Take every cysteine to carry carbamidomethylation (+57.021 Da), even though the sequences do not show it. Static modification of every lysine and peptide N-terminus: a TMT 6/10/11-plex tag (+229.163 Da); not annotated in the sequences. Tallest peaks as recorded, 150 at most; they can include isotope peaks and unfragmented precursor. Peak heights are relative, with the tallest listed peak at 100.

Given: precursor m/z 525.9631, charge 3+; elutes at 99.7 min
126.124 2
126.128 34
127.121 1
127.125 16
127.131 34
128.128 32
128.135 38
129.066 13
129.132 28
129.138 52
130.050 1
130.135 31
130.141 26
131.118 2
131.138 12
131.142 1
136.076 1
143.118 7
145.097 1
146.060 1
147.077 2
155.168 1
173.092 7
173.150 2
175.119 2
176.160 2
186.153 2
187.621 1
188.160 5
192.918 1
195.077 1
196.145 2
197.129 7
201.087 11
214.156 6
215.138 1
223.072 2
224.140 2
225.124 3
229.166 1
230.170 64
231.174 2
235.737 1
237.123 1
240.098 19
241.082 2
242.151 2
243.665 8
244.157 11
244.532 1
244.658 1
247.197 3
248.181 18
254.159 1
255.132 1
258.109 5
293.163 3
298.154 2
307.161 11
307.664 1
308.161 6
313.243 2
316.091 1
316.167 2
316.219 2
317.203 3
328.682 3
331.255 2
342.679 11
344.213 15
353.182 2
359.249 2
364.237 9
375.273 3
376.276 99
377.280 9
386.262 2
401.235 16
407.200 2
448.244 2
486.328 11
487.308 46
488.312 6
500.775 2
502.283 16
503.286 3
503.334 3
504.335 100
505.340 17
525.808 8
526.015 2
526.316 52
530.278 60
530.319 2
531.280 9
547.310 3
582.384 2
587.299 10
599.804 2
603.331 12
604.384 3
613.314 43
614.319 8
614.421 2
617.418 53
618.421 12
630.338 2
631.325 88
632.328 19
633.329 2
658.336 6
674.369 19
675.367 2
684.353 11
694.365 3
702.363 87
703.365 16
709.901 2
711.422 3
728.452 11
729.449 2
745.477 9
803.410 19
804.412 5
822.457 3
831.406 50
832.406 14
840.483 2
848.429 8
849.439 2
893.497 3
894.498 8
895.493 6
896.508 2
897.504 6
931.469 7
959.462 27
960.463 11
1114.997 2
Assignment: NGETAEQLQK - 0.99
Monoisotopic mass: 1574.8670 Da
Precursor error: +0.3 ppm
Explained intensity: 81%
Bond coverage: 9 of 9
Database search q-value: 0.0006
Organism: Homo sapiens
Neutral mass: 1574.867 Da
Annotation:
  376.276 y1
  504.335 y2
  617.418 y3
  745.477 y4
  344.213 b1
  401.235 b2
  530.278 b3
  631.325 b4
  702.363 b5
  831.406 b6
  959.462 b7
  359.249 y1-NH3
  486.328 y2-H2O
  487.308 y2-NH3
  244.157 y2-NH3^2
  728.452 y4-NH3
  613.314 b4-H2O
  684.353 b5-H2O
  316.219 a1
  502.283 a3
  603.331 a4
  674.369 a5
  803.410 a6
  931.469 a7
  145.097 internal TA-CO
  173.092 internal TA
  201.087 internal AE
  214.156 internal QL-CO
  240.098 internal EQ-H2O
  242.151 internal QL
  258.109 internal EQ
  230.170 whole tag
  126.124 reporter
  126.128 reporter
  127.121 reporter
  127.125 reporter
  127.131 reporter
  128.128 reporter
  128.135 reporter
  129.132 reporter
  129.138 reporter
  130.135 reporter
  130.141 reporter
  131.138 reporter
  131.142 reporter
  231.174 whole tag iso1
  244.658 y2-NH3^2 iso1
  377.280 y1 iso1
  488.312 y2-NH3 iso1
  503.286 a3 iso1
  505.340 y2 iso1
  531.280 b3 iso1
  614.319 b4-H2O iso1
  618.421 y3 iso1
  632.328 b4 iso1
  633.329 b4 iso2
  675.367 a5 iso1
  703.365 b5 iso1
  729.449 y4-NH3 iso1
  804.412 a6 iso1
  832.406 b6 iso1
  960.463 b7 iso1

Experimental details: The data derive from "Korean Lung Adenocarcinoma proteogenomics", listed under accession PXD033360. The sample is from Homo sapiens. Recorded for this sample: material: lung tissue; clinical group: never-smoker lung adenocarcinoma without EGFR or ALK alteration; extract: tryptic peptides, high-pH reversed-phase fraction, global proteome; fraction: 23. Proteolysis: trypsin. The spectra come from Q Exactive, and fragmentation was by HCD.